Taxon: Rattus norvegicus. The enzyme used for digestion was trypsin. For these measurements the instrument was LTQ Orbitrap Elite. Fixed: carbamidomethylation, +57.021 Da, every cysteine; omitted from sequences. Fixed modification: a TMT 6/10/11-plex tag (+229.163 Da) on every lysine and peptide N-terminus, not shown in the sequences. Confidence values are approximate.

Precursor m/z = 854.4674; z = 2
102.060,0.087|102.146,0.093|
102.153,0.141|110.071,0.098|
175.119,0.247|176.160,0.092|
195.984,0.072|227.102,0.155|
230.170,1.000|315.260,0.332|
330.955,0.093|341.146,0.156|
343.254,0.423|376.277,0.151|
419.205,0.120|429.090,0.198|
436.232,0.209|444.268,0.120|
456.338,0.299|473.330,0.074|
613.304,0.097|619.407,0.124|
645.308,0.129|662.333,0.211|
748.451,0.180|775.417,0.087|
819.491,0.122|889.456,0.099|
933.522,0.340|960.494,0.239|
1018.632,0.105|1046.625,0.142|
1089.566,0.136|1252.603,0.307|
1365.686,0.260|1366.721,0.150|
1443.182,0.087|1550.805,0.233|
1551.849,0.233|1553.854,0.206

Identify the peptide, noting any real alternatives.
LLYEANLPENFR (confidence 0.99)

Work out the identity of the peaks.
y1 175.119 | internal PE 227.102 | whole tag 230.170 | a1 315.260 | internal PEN 341.146 | b1 343.254 | y3-NH3 419.205 | y3 436.232 | b2 456.338 | b3 619.407 | y5-NH3 645.308 | y5 662.333 | b4 748.451 | y6 775.417 | b5 819.491 | y7 889.456 | b6 933.522 | y8 960.494 | b7 1046.625 | y10 1252.603 | y11 1365.686

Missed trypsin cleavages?
No missed cleavages.

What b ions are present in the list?
b1, b2, b3, b4, b5, b6 and b7.

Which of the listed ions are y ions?
y1, y3, y5, y6, y7, y8, y10 and y11.